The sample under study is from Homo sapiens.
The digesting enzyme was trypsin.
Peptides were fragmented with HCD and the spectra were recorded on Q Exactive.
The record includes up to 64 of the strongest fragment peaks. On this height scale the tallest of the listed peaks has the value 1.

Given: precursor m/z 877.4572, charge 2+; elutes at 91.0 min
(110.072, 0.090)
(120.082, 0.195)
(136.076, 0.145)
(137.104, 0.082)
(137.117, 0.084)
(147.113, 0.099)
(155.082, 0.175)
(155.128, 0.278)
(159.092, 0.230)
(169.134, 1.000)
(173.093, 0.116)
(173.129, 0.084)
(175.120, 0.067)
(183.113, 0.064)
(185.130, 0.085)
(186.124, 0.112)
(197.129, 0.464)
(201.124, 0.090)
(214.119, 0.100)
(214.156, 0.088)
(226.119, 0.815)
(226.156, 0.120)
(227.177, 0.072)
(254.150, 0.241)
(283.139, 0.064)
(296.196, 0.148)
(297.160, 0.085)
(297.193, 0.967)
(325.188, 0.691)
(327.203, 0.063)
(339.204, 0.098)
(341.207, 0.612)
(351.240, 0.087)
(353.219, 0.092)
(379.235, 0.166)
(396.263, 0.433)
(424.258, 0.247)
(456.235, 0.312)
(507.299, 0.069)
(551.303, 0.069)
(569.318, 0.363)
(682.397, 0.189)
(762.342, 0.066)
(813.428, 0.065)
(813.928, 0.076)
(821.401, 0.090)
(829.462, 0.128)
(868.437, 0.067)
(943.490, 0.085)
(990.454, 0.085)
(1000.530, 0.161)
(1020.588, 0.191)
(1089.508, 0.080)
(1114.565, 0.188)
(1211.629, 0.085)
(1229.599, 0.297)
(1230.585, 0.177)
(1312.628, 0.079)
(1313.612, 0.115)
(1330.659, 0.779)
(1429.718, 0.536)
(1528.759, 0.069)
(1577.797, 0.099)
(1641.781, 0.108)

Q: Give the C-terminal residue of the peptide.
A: Lysine (K)

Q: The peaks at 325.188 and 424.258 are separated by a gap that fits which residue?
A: That is a gap of 99.070, so it matches valine (V) (residue mass 99.068).

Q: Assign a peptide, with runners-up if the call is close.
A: AGPVVTDNGNFILDWK(+8.01) - high

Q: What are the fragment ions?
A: internal PV-CO = 169.134 | a4 = 297.193 | b3 = 226.119 | y11 = 1330.659 | b4 = 325.188 | y2 = 341.207 | y12 = 1429.718 | internal PV = 197.129 | a5 = 396.263 | y4 = 569.318 | y3 = 456.235 | y10 = 1229.599 | y1 = 155.128 | b5 = 424.258 | internal GPV = 254.150 | imm W = 159.092 | imm F = 120.082 | y5 = 682.397 | y9 = 1114.565 | internal GP = 155.082 | y8 = 1000.530 | internal PVV = 296.196 | y6 = 829.462 | y11-NH3 = 1313.612 | internal GPVV = 353.219 | internal VT = 201.124 | internal VT-CO = 173.129 | y1-H2O = 137.117 | y11-H2O = 1312.628 | y14^2+ M+1 = 813.928 | internal IL = 227.177 | b6-H2O = 507.299 | y4-H2O = 551.303 | p-H2O^2+ = 868.437 | y14^2+ = 813.428 | internal VT-H2O = 183.113

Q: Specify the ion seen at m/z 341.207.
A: What appears at m/z 341.207 is y2, namely the last 2 residues (WK), charge 1+.

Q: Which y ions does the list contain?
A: y1, y2, y3, y4, y5, y6, y8, y9, y10, y11, y12 and y14.